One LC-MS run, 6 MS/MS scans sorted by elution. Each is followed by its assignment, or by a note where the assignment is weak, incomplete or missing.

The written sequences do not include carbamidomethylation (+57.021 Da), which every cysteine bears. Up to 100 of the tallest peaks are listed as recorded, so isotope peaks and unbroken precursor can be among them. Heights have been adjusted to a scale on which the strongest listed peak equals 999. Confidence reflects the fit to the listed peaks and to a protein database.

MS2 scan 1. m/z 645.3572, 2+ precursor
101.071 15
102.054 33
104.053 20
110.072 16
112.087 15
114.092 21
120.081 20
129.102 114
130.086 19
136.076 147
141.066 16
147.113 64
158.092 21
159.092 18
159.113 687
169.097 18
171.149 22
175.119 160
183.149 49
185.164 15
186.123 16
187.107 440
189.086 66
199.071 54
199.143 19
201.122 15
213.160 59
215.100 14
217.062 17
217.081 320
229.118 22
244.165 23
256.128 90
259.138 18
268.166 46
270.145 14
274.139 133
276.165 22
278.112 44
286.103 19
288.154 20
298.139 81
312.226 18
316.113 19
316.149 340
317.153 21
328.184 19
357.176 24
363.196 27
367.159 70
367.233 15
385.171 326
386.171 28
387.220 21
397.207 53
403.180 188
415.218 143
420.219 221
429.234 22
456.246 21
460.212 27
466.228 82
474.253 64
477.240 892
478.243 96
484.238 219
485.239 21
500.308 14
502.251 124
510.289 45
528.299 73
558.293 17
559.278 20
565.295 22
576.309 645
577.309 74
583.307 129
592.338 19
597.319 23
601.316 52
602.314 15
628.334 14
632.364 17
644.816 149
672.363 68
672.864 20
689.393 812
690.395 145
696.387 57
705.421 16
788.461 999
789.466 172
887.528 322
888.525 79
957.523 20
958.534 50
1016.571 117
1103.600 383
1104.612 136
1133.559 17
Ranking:
* SVSEVVLVGGSTR, confident
PTMs: none; Precursor mass error: +0.9 ppm; Cleavages seen: 11 of 12; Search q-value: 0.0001
Fragment annotation: 788.461 -> y8 | 477.240 -> y5 | 689.393 -> y7 | 159.113 -> a2 | 576.309 -> y6 | 187.107 -> b2 | 1103.600 -> y11 | 316.149 -> internal-VSE | 385.171 -> b4-H2O | 887.528 -> y9 | 217.081 -> internal-SE | 420.219 -> y4 | 484.238 -> b5-H2O | 403.180 -> b4 | 789.466 -> y8 isotope | 175.119 -> y1 | 690.395 -> y7 isotope | 415.218 -> internal-VSEV | 1104.612 -> y11 isotope | 274.139 -> b3 | 583.307 -> b6-H2O | 502.251 -> b5 | 1016.571 -> y10 | 478.243 -> y5 isotope | 256.128 -> b3-H2O | 298.139 -> internal-VSE-H2O | 888.525 -> y9 isotope | 577.309 -> y6 isotope | 672.363 -> y7-NH3 | 189.086 -> internal-ST | 474.253 -> a5 | 213.160 -> internal-VL | 696.387 -> b7-H2O | 199.071 -> internal-SE-H2O | 601.316 -> b6 | 102.054 -> imm. E | 386.171 -> b4-H2O isotope | 363.196 -> y3 | 460.212 -> y5-NH3 | 171.149 -> internal-VV-CO | 229.118 -> internal-EV | 276.165 -> y2 | 485.239 -> b5-H2O isotope | 317.153 -> internal-VSE isotope | 158.092 -> y1-NH3 | 559.278 -> y6-NH3 | 328.184 -> internal-EVV | 199.143 -> internal-VV | 259.138 -> y2-NH3 | 312.226 -> internal-VVL | 169.097 -> b2-H2O | 558.293 -> y6-H2O | 185.164 -> internal-VL-CO | 201.122 -> internal-EV-CO | 112.087 -> imm. R-NH3 | 602.314 -> b6 isotope

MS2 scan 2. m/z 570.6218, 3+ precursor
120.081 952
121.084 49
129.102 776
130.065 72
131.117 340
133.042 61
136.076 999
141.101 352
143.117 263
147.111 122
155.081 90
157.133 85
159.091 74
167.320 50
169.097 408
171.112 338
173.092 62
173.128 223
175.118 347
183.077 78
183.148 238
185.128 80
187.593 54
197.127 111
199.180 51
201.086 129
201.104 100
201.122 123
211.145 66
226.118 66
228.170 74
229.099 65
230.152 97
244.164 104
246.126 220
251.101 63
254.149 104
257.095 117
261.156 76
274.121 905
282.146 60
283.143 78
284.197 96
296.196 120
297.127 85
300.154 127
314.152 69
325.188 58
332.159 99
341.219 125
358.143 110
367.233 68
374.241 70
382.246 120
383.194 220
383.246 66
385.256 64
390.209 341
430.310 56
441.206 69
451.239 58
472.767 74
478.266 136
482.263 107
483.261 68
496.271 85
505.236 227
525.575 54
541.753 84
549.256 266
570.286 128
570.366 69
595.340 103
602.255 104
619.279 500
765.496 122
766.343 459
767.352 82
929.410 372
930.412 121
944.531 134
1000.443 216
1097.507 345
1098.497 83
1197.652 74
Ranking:
* EAVITVPAYFNDSQR, confident
PTMs: none; Precursor mass error: +0.9 ppm; Cleavages seen: 10 of 14; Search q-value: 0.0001
Fragment annotation: 136.076 -> imm. Y | 120.081 -> imm. F | 619.279 -> y5 | 766.343 -> y6 | 169.097 -> internal-PA | 929.410 -> y7 | 141.101 -> internal-PA-CO | 175.118 -> y1 | 1097.507 -> y9 | 390.209 -> y3 | 171.112 -> internal-AV | 549.256 -> y9²⁺ | 143.117 -> internal-AV-CO | 505.236 -> y4 | 173.128 -> internal-TV-CO | 1000.443 -> y8 | 201.086 -> b2 | 300.154 -> b3 | 201.122 -> internal-TV | 930.412 -> y7 isotope | 197.127 -> internal-VP | 602.255 -> y5-NH3 | 595.340 -> b6-H2O | 332.159 -> internal-PAY | 284.197 -> internal-AVI | 496.271 -> b5-H2O | 767.352 -> y6 isotope | 183.077 -> b2-H2O | 173.092 -> a2 | 282.146 -> b3-H2O | 121.084 -> imm. F isotope

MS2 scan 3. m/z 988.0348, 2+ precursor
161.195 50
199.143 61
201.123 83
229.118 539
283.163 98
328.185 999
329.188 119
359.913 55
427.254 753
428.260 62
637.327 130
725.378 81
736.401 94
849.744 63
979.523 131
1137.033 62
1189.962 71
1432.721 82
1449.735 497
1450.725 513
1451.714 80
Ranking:
* DLVVVPEMIGSVVGVYNGK, probable
PTMs: none; Precursor mass error: +2.8 ppm; Cleavages seen: 7 of 18; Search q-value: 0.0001
Fragment annotation: 328.185 -> b3 | 427.254 -> b4 | 229.118 -> b2 | 1449.735 -> y14 | 979.523 -> y10 | 637.327 -> y6 | 329.188 -> b3 isotope | 736.401 -> y7 | 201.123 -> a2 | 1432.721 -> y14-NH3 | 725.378 -> y14²⁺ | 428.260 -> b4 isotope | 199.143 -> internal-VV

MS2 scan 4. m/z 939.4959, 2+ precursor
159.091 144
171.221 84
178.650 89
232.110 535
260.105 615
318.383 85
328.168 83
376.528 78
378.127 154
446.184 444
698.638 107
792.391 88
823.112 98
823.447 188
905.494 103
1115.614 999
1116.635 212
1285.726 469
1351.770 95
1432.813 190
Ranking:
* CVWFGLPLLESGTLGTK, probable
PTMs: only the fixed ones; Precursor mass error: +0.8 ppm; Cleavages seen: 6 of 16; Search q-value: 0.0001
Fragment annotation: 1115.614 -> y11 | 260.105 -> b2 | 232.110 -> a2 | 1285.726 -> y13 | 446.184 -> b3 | 1432.813 -> y14 | 159.091 -> imm. W | 905.494 -> y9 | 792.391 -> y8

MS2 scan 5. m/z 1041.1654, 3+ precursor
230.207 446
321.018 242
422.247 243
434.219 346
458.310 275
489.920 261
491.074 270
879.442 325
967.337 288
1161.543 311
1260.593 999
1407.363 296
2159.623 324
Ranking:
* GNEMAEVLTEFPELTTVVNGQEEGIMQR, possible
Fragment annotation: 1260.593 -> y11 | 434.219 -> y3 | 1161.543 -> y10

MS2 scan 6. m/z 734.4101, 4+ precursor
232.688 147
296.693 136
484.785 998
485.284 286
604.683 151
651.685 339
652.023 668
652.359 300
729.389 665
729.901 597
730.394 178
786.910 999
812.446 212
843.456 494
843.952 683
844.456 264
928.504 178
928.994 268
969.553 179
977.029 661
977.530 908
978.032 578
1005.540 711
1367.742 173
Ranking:
* TGKPLSVELGPGLLDNIFDGIQRPLER, probable
PTMs: none; Precursor mass error: +4.7 ppm; Cleavages seen: 8 of 26; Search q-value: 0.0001
Fragment annotation: 786.910 -> y13²⁺ | 484.785 -> y8²⁺ | 977.530 -> y17²⁺ isotope | 1005.540 -> y18²⁺ | 843.952 -> y14²⁺ isotope | 652.023 -> y17³⁺ isotope | 729.389 -> y12²⁺ | 977.029 -> y17²⁺ | 729.901 -> prec-H2O⁴⁺ | 978.032 -> y17²⁺ 2nd isotope | 843.456 -> y14²⁺ | 651.685 -> y17³⁺ | 652.359 -> y17³⁺ 2nd isotope | 485.284 -> y8²⁺ isotope | 844.456 -> y14²⁺ 2nd isotope | 812.446 -> b8 | 928.504 -> y16²⁺

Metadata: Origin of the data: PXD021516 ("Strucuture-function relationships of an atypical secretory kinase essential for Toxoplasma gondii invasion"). Sampled organism(s): Toxoplasma gondii GT1. Toxoplasma gondii tachyzoites with the rhoptry kinase RON13 knocked down were compared with parental parasites. RON4 was immunoprecipitated and analysed by mass spectrometry to study the RON complex. The study aims to show how RON13 affects phosphorylation and invasion. Digested with trypsin. For these measurements the instrument was Q Exactive Plus.